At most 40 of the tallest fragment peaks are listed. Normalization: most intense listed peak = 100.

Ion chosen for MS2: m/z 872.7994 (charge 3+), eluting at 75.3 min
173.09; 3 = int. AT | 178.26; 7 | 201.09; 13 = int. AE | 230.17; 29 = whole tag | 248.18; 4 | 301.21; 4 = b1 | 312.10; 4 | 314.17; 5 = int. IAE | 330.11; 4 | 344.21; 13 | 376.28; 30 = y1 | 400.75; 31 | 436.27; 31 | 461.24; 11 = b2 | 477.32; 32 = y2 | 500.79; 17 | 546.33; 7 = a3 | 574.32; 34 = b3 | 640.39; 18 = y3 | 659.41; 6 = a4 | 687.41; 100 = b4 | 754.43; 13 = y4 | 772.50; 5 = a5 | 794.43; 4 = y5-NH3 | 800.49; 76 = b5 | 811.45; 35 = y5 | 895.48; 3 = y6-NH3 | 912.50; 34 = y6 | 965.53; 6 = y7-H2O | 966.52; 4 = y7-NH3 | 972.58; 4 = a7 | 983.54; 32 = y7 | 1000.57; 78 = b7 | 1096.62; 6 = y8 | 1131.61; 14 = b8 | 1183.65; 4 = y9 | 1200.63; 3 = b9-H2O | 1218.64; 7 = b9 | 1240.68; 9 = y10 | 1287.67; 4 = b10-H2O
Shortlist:
* (tmt)-AC(cam)LLIAEMSSAGSLATGNYTK(tmt)	99%
Mods: a TMT 6/10/11-plex tag on the N-terminus, carbamidomethylation on C2 and a TMT 6/10/11-plex tag on K21 | Calculated monoisotopic mass: 2615.3705 Da | Matched intensity: 85% | Bond coverage: 18 of 20 | Protein match: Uridine 5'-monophosphate synthase (Umps, G3GSP0) | Protein positions: 364-384 | Species: Cricetulus griseus | Observed mass: 2615.376 Da | Order not shown by the fragments: A6-E7, S10-A11

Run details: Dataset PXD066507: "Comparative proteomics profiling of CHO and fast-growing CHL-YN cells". The sample originates from Cricetulus griseus. The sample: tmt channels: CHO-K1-IgG cells, CHL-YN-IgG cells, lung tissue (triplicates); fraction: 24. Enzyme: trypsin. Instrument: Orbitrap Fusion Lumos; fragmentation: HCD.